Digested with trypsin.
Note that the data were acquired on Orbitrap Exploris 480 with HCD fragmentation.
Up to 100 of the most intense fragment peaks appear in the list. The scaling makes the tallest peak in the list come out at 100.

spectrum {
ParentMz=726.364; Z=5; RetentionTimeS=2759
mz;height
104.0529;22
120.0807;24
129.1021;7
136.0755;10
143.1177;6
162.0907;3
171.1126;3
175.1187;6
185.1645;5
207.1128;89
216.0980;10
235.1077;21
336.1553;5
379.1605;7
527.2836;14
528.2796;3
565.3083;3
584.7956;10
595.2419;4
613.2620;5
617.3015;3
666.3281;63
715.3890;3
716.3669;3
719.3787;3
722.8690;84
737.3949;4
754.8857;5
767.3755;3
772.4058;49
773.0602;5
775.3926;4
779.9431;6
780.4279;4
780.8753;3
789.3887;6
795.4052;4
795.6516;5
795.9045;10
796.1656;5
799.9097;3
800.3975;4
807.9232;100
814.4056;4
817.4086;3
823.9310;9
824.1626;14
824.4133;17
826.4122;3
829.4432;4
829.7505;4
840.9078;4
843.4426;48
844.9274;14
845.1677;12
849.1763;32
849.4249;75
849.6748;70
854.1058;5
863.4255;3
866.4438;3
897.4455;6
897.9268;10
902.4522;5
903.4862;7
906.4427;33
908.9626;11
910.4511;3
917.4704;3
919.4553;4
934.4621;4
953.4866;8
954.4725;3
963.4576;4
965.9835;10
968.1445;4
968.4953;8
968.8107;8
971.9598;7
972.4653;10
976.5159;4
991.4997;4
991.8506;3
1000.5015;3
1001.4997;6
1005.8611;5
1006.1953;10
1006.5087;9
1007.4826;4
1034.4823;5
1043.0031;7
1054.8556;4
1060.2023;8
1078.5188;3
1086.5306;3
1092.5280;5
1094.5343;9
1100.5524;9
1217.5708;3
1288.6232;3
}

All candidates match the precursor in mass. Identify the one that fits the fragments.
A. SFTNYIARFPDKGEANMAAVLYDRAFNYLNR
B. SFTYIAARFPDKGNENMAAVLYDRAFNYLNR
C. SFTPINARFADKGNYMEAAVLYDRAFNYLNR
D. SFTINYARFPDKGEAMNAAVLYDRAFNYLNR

A, i.e. SFTNYIARFPDKGEANMAAVLYDRAFNYLNR. Ion matches (b and y): 27 for A, 21 for B, 17 for C and 24 for D.

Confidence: almost certain
Ions assigned:
y13 2+	807.92
a2	207.11
y11 2+	722.87
b15 2+	849.42
y10 2+	666.33
y12 2+	772.41
y14 2+	843.44
b16 2+	906.44
imm F	120.08
imm M	104.05
b2	235.11
y8 2+	527.28
y15 2+	908.96
imm Y	136.08
b17 2+ iso1	972.47
b16-NH3 2+	897.93
y9 2+	584.80
TN internal	216.10
y16 2+	965.98
b9	1100.55
y19 2+	1094.53
b8	953.49
y27 3+	1060.20
TNY internal	379.16
b17 2+	971.96
b19 2+	1043.00
y17 2+	1001.50
y1	175.12
AV-CO internal	143.12
b19-NH3 2+	1034.48
b3	336.16
b20 2+	1092.53
b5	613.26
b15-NH3 2+	840.91
y25 3+	968.14
b17-NH3 2+	963.46
b18 2+	1007.48
y4	565.31
AV internal	171.11
y6	826.41